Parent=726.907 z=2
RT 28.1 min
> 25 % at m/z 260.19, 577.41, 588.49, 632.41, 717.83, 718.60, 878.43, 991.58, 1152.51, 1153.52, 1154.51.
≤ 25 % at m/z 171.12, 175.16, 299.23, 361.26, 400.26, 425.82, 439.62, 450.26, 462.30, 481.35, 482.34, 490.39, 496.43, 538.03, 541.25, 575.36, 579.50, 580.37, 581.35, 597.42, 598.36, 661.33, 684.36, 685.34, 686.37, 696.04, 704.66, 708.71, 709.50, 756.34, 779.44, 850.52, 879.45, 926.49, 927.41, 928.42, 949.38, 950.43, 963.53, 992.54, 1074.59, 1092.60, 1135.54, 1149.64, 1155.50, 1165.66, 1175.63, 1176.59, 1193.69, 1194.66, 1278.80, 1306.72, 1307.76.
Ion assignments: 260.19: y2 +LK | 361.26: y3 +T | 462.30: y4 +T | 575.36: y5 +I | 400.26: b3 +RKD | 779.44: b6 +ESY | 878.43: b7 +V | 991.58: b8 +I | 496.43: b8(2+) | 1092.60: b9 +T | 1193.69: b10 +T | 1306.72: b11 +L | 1074.59: b9-18 | 1175.63: b10-18 | 963.53: a8 | 1165.66: a10 | 717.83: parent-18(2+) | 879.45: b7 M+1 | 992.54: b8 M+1 | 1194.66: b10 M+1 | 1307.76: b11 M+1
Suggested sequence: RKDESYVITTLK (confidence 99%)
Molecular formula: C64H109N17O21 | Theoretical neutral mass: 1451.7984 Da | Share of listed intensity explained: 33% | Bond coverage: 7 of 11

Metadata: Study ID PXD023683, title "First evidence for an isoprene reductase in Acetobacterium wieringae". Sample details: organism: enrichment culture (Acetobacterium wieringae and Comamonas sp.); material: cells; medium: H2/bicarbonate minimal medium; treatment: no isoprene; time: 10 days. Digestion of the proteins employed trypsin. Spectra were recorded on Orbitrap Fusion Lumos using HCD fragmentation. Expect fragment mass errors of up to 0.5 m/z.